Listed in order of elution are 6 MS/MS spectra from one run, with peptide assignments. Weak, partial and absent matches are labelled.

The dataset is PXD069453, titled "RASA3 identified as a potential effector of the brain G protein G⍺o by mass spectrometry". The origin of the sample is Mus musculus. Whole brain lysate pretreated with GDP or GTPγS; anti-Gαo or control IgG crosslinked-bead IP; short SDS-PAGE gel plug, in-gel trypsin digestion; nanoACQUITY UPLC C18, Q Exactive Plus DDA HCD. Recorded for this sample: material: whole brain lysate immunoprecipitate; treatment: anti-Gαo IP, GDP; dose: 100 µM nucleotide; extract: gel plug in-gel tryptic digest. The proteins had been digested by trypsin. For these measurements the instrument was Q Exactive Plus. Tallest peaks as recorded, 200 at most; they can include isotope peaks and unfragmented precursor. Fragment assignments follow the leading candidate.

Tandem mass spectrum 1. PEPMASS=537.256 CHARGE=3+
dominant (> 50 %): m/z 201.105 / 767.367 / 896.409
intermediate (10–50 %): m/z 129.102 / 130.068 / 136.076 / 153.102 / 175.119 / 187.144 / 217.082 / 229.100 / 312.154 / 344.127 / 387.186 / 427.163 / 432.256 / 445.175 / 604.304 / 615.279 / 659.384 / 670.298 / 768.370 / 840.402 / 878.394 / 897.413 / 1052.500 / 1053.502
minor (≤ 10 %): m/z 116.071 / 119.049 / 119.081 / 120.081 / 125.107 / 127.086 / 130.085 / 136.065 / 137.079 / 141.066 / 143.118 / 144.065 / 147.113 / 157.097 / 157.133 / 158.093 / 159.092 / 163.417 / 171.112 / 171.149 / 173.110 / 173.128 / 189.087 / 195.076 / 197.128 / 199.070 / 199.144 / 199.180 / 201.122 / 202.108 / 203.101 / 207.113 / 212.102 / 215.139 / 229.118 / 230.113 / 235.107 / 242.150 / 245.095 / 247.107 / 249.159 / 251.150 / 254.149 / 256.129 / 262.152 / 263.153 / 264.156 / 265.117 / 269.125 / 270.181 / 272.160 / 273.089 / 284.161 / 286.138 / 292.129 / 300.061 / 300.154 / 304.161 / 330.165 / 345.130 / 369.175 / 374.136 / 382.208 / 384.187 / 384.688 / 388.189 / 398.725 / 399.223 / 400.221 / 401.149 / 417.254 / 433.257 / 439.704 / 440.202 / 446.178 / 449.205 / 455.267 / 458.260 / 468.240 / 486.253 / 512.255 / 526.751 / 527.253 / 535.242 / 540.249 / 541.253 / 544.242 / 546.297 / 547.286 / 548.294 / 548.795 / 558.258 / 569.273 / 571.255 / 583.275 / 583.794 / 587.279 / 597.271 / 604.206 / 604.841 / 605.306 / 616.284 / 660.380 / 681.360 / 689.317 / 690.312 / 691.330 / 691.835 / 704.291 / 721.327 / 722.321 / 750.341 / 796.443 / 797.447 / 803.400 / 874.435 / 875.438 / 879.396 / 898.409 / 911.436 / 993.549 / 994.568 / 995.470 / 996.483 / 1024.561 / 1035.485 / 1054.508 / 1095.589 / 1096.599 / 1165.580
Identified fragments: 175.119 y1, 304.161 y2, 432.256 y3, 547.286 y4, 604.304 y5, 767.367 y6, 384.187 y6 2+, 896.409 y7, 995.470 y8, 1052.500 y9, 526.751 y9 2+, 1165.580 y10, 691.330 y12 2+, 229.100 b2, 344.127 b3, 445.175 b4, 558.258 b5, 615.279 b6, 158.093 y1-NH3, 587.279 y5-NH3, 750.341 y6-NH3, 878.394 y7-H2O, 439.704 y7-H2O 2+, 427.163 b4-H2O, 540.249 b5-H2O, 597.271 b6-H2O, 201.105 a2, 129.102 int. GV-CO, 143.118 int. LG-CO, 157.097 int. GV, 171.112 int. LG, 187.144 int. TL-CO, 189.087 int. DT-CO, 197.128 int. TL-H2O, 199.070 int. DT-H2O, 201.122 int. VE-CO, 215.139 int. TL, 217.082 int. DT, 229.118 int. VE, 254.149 int. TLG-H2O, 270.181 int. LGV, 272.160 int. TLG, 286.138 int. GVE, 312.154 int. DTL-H2O, 330.165 int. DTL, 387.186 int. DTLG, 399.223 int. LGVE, 449.205 int. GVEY, 136.076 immonium Y, 137.079 immonium Y 13C, 202.108 a2 13C, 345.130 b3 13C, 384.688 y6 2+ 13C, 388.189 int. DTLG 13C, 433.257 y3 13C, 440.202 y7-H2O 2+ 13C, 446.178 b4 13C, 527.253 y9 2+ 13C, 541.253 b5-H2O 13C, 548.294 y4 13C, 605.306 y5 13C, 616.284 b6 13C, 691.835 y12 2+ 13C, 768.370 y6 13C, 879.396 y7-H2O 13C, 897.413 y7 13C, 898.409 y7 13C2, 1053.502 y9 13C, 1054.508 y9 13C2
ID: (+26.02)-AMDTLGVEYGDKER [0.90]
Bonds covered: 12 of 13

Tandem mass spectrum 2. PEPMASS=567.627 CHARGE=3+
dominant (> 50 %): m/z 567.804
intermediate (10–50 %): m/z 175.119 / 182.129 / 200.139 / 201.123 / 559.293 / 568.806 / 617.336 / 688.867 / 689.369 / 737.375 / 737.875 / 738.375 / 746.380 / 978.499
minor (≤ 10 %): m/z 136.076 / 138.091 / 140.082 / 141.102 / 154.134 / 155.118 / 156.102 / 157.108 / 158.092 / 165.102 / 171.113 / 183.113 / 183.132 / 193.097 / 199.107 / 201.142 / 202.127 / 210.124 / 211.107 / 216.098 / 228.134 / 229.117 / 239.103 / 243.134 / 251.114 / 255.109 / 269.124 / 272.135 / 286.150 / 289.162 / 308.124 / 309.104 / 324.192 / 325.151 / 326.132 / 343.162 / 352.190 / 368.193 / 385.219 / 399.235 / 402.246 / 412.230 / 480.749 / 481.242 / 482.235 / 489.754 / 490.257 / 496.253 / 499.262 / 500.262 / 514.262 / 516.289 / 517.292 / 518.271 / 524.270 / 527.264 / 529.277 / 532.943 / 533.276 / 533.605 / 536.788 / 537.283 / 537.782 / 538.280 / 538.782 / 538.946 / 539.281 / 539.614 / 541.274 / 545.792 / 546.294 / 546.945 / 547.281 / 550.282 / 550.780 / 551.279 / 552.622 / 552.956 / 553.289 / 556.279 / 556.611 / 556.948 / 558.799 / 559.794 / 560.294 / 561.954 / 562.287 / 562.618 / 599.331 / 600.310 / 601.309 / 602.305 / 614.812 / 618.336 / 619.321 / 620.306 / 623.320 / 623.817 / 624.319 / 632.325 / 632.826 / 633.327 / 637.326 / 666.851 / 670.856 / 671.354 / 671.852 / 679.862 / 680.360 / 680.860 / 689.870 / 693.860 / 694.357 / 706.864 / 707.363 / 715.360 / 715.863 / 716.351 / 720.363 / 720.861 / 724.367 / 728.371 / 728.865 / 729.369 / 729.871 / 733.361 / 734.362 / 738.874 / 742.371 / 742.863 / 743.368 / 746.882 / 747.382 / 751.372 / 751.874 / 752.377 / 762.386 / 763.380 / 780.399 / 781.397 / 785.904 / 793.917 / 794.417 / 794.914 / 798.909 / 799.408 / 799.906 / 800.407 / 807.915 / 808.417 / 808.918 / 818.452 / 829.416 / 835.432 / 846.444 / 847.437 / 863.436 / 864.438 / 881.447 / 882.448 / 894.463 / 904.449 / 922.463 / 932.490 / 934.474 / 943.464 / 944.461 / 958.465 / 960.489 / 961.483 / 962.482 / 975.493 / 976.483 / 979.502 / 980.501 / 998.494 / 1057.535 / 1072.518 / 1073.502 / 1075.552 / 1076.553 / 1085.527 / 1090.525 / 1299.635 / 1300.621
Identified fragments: none
ID: none found

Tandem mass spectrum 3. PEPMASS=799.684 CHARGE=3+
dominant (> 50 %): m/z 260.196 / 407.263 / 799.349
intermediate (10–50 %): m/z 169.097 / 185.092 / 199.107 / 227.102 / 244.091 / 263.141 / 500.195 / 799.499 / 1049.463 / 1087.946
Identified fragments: 260.196 y2, 407.263 y3, 1049.463 y18 2+, 169.097 b2, 500.195 b5, 199.107 int. PE-CO, 227.102 int. PE, 244.091 int. DQ
ID: APESDMGDEDQDQERDAVFLK picked at isotope +2 [0.90]
Elemental formula: C98H151N27O41S; Bonds covered: 5 of 20

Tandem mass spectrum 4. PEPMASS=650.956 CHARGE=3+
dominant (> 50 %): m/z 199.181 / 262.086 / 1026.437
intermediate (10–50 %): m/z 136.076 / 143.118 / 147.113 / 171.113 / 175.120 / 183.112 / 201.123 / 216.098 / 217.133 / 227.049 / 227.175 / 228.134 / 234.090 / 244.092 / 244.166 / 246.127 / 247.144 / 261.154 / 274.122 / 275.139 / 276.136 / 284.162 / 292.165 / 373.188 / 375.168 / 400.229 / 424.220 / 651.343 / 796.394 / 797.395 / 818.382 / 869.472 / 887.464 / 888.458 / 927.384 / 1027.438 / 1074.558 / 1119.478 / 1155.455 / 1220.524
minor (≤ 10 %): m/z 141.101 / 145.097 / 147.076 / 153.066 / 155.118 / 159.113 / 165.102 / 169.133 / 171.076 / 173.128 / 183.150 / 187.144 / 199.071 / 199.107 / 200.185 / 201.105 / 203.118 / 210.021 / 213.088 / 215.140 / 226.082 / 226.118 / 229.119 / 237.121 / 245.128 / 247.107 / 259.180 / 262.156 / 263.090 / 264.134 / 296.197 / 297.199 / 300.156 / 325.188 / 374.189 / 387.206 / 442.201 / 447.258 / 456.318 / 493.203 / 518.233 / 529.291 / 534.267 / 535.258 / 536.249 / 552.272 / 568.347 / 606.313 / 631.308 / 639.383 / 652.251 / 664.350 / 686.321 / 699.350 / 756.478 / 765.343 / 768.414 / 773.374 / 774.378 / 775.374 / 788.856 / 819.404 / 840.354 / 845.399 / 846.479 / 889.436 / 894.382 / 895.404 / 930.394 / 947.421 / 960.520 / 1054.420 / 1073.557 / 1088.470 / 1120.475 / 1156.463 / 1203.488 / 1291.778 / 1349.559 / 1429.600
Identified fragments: 261.154 y2, 424.220 y3, 552.272 y4, 699.350 y5, 796.394 y6, 947.421 y7, 1119.478 y9, 1220.524 y10, 1349.559 y11, 788.856 y13 2+, 845.399 y14 2+, 262.086 b2, 375.168 b3, 1155.455 b10, 534.267 y4-H2O, 535.258 y4-NH3, 930.394 y7-NH3, 1203.488 y10-NH3, 234.090 a2, 373.188 int. PFQ, 387.206 int. C(+57.02)LL, 536.249 int. PFQY, 136.076 immonium Y, 262.156 y2 13C, 263.090 b2 13C, 374.189 int. PFQ 13C, 797.395 y6 13C, 1120.475 y9 13C, 1156.463 b10 13C
ID: TC(+57.02)LLNETGDEPFQYKN + a sodium ion in place of a proton (+21.982 Da) (site open) [0.90]

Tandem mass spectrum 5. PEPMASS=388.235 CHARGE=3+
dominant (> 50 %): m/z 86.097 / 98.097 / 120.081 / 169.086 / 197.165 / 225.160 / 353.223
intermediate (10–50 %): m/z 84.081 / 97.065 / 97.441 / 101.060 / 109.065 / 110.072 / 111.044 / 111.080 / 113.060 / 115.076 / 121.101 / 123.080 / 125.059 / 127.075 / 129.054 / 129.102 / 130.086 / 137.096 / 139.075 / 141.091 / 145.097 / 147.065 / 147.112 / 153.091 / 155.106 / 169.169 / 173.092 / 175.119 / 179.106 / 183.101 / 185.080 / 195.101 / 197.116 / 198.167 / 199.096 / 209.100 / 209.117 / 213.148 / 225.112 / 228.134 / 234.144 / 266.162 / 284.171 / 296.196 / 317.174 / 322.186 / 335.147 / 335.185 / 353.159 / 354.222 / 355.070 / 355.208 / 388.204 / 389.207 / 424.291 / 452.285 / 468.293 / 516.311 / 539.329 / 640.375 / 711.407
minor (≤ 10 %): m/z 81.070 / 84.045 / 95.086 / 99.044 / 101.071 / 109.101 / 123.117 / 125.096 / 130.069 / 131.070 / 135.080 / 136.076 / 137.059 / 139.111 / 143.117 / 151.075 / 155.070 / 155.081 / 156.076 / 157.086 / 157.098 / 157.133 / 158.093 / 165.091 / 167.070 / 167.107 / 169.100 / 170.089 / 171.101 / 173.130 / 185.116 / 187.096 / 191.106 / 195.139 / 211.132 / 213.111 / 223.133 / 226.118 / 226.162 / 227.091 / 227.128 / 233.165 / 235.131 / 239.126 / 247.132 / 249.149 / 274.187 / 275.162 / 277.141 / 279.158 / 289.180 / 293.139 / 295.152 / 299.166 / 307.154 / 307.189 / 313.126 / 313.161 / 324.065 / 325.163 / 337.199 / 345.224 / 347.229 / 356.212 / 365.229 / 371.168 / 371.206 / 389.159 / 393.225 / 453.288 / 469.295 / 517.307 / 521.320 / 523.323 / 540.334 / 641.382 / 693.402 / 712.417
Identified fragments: 147.112 y1, 284.171 y2, 355.208 y3, 468.293 y4, 539.329 y5, 640.375 y6, 711.407 y7, 225.160 b2, 296.196 b3, 452.285 b5, 523.323 b6, 129.102 y1-H2O, 130.086 y1-NH3, 266.162 y2-H2O, 337.199 y3-H2O, 693.402 y7-H2O, 98.097 a1, 197.165 a2, 424.291 a5, 228.134 int. VAG, 322.186 int. LAH, 393.225 int. ALAH, 84.081 immonium K-NH3, 86.097 immonium L/I, 110.072 immonium H, 198.167 a2 13C, 226.162 b2 13C, 356.212 y3 13C, 453.288 b5 13C, 469.295 y4 13C, 540.334 y5 13C, 641.382 y6 13C
ID: (+26.02)-VVAGVATALAHK [0.85]
Bonds covered: 9 of 11

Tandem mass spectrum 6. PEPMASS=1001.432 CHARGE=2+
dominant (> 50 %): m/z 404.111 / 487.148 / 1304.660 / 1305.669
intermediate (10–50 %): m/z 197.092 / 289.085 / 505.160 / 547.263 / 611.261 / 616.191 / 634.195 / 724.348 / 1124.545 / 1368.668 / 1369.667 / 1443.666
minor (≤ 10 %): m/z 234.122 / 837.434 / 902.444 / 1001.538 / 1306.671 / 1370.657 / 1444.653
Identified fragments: 611.261 y5, 724.348 y6, 837.434 y7, 1124.545 y10, 1368.668 y12, 289.085 b2, 404.111 b3, 505.160 b4, 634.195 b5, 547.263 y5-CH4SO, 1304.660 y12-CH4SO, 487.148 b4-H2O, 616.191 b5-H2O, 1305.669 y12-CH4SO 13C, 1306.671 y12-CH4SO 13C2, 1369.667 y12 13C
ID: (+27.99)-MEDTEPFSAELLSAM(+15.99)MR [0.45] or (+27.99)-MEDTEPFSAELLSAMM(+15.99)R [0.45]
The peaks do not settle the modification site.